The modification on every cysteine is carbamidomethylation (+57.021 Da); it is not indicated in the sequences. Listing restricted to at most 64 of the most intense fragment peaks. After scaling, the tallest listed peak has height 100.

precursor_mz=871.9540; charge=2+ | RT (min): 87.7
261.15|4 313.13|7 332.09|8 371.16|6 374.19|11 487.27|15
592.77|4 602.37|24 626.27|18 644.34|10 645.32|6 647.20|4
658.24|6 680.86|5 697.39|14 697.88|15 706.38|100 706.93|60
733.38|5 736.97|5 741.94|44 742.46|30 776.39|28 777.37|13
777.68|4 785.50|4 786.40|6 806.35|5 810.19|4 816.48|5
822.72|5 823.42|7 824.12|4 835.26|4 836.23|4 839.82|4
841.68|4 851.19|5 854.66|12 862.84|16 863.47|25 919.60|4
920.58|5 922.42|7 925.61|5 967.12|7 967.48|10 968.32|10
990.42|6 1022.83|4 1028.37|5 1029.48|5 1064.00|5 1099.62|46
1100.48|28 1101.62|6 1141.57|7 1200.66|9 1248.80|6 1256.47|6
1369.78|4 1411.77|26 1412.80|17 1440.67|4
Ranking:
- IFAPNTPSEAIDLAQR (99%)
Mods: none | Chemical formula: C77H123N21O25 | Calculated monoisotopic mass: 1741.8999 Da | Precursor mass error: -3.7 ppm | Matched intensity: 53% | Backbone bonds with an ion: 9 of 15 | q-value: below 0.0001 | Source protein: Protein kinase domain-containing protein (AB1Y20_021331, A0AB34JIE0) | Residues: 276-291
Identified fragments: y3 374.19; y4 487.27; y5 602.37; y7 786.40; y10 1099.62; y11 1200.66; y13 1411.77; y13 2+ 706.38; y14 2+ 741.94; b2 261.15; b3 332.09; b6 644.34; b11 1141.57; b13 1369.78; b14 1440.67; b6-H2O 626.27; y6-H2O or y13-H2O 2+ 697.39; p-H2O 2+ 862.84; b6 iso1 645.32; y10 iso1 1100.48; y13 iso1 1412.80

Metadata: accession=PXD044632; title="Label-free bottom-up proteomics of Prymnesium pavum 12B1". organism=Prymnesium parvum. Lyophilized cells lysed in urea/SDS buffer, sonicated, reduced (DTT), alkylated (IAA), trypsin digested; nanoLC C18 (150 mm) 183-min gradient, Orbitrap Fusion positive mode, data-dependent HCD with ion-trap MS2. Experimental condition: strain: 12B1; material: lyophilized cell pellet; extract: tryptic peptides (urea/SDS lysate). Cleavage enzyme: trypsin. The measurements used Orbitrap Fusion as the mass spectrometer and CID for fragmentation. Fragment m/z values are accurate only to about 0.5.